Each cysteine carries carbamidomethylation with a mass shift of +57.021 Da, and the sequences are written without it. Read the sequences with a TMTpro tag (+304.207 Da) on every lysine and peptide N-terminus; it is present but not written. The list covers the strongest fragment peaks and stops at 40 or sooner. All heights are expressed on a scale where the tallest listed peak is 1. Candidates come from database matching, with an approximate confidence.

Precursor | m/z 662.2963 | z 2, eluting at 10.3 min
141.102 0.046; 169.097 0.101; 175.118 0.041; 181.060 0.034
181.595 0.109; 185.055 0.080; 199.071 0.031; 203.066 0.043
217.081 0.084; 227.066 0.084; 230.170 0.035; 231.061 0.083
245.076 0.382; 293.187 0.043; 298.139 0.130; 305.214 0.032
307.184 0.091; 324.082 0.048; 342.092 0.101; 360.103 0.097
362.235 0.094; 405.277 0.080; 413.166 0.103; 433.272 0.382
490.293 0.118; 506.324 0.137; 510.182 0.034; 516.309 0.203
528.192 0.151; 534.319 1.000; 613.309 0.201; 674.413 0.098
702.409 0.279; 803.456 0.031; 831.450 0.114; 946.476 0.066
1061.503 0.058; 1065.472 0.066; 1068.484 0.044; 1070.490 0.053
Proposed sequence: GATPAEDDED
Reliability: 99%
Mods: only the fixed ones
Molecular formula: C47[13C]7H83N11[15N]2O25
Calculated monoisotopic mass: 1322.5799 Da
Precursor mass error: -1.4 ppm
Bonds covered: 7 of 9
Protein match: Elongation factor 1-delta (Eef1d, P57776)
Residues: 145-154
Specificity: one end was not made by the enzyme
Explained peaks:
141.102 0.046 int(PA-CO); 169.097 0.101 int(PA); 175.118 0.041 n/a; 181.060 0.034 n/a
181.595 0.109 n/a; 185.055 0.080 n/a; 199.071 0.031 n/a; 203.066 0.043 int(DD-CO)
217.081 0.084 n/a; 227.066 0.084 n/a; 230.170 0.035 n/a; 231.061 0.083 int(DD)
245.076 0.382 y2-H2O; 293.187 0.043 n/a; 298.139 0.130 int(PAE); 305.214 0.032 whole tag
307.184 0.091 n/a; 324.082 0.048 n/a; 342.092 0.101 n/a; 360.103 0.097 y3-H2O
362.235 0.094 b1; 405.277 0.080 a2; 413.166 0.103 int(PAED); 433.272 0.382 b2
490.293 0.118 n/a; 506.324 0.137 a3; 510.182 0.034 n/a; 516.309 0.203 b3-H2O
528.192 0.151 int(PAEDD); 534.319 1.000 b3; 613.309 0.201 n/a; 674.413 0.098 a5
702.409 0.279 b5; 803.456 0.031 a6; 831.450 0.114 b6; 946.476 0.066 b7
1061.503 0.058 b8; 1065.472 0.066 n/a; 1068.484 0.044 n/a; 1070.490 0.053 n/a

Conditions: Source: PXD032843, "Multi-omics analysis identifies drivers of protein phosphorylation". Taxonomy: Mus musculus. The sample: strain: Collaborative Cross strains (mixed in multiplex); material: heart; treatment: fasted 6 hours; extract: Fe-NTA phosphopeptide enrichment; multiplexed samples: male and female mice of 58 Collaborative Cross strains plus pooled reference. The proteins were cleaved with trypsin. Which fragmentation method? HCD.